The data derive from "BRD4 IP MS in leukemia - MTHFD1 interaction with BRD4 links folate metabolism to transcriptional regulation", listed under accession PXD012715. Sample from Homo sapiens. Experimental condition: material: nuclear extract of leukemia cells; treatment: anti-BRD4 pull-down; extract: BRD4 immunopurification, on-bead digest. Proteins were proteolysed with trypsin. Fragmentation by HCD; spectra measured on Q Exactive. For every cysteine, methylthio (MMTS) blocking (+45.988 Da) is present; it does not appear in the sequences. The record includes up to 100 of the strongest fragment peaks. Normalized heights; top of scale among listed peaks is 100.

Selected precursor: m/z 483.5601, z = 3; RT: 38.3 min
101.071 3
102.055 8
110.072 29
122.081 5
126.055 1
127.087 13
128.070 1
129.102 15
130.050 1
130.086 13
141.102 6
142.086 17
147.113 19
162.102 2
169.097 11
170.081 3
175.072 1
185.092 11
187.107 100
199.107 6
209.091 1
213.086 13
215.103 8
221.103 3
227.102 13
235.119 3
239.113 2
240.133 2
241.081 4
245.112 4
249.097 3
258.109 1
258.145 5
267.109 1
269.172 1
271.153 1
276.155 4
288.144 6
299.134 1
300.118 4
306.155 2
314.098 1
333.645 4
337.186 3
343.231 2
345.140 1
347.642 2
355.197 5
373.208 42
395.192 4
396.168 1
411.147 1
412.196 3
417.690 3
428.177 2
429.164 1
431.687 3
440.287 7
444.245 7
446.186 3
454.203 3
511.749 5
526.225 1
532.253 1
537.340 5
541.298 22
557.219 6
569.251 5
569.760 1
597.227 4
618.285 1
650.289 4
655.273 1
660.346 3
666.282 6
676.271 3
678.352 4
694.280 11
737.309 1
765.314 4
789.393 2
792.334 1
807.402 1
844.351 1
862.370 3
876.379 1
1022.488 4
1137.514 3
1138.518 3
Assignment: DVPDSQQ[Deamidated]HPAPEK [85%]; else DVPDSQ[Deamidated]QHPAPEK [10%]
These differ only in where the modification sits.
Modified residues: deamidation on Q7
Error: +0.4 ppm
Matched intensity: 73%
Protein match: Bromodomain-containing protein 4 (BRD4, O60885)
Organism: Homo sapiens
Measured neutral mass: 1447.658 Da
Ion assignments for the leading candidate: Imm-Q = 101.071 | Imm-E = 102.055 | Imm-H = 110.072 | y1-H2O = 129.102 | y1-NH3 = 130.086 | int(PA-CO) = 141.102 | y1 = 147.113 | int(PA) = 169.097 | int(PD-CO) = 185.092 | y3^2 = 187.107 | int(PE-CO) = 199.107 | int(PE-H2O) = 209.091 | int(PD) = 213.086 | b2 = 215.103 | int(PE) = 227.102 | int(HP) = 235.119 | int(Q[Deamidated]H-CO) = 239.113 | int(QQ[Deamidated]) = 258.109 | y2-H2O = 258.145 | int(Q[Deamidated]H) = 267.109 | y5^2 = 271.153 | y2 = 276.155 | int(PDS) = 300.118 | int(HPA) = 306.155 | int(SQQ[Deamidated]) = 345.140 | y3-H2O = 355.197 | y3 = 373.208 | int(PAPE) = 395.192 | y11^3 = 412.196 | int(PDSQ) = 428.177 | y4 = 444.245 | y9^2 = 511.749 | y5 = 541.298 | int(PDSQQ[Deamidated]) = 557.219 | y6-H2O = 660.346 | y6 = 678.352 | int(PDSQQ[Deamidated]H) = 694.280 | y7-H2O = 789.393 | y7 = 807.402 | y9 = 1022.488 | y10 = 1137.514 | y10 iso1 = 1138.518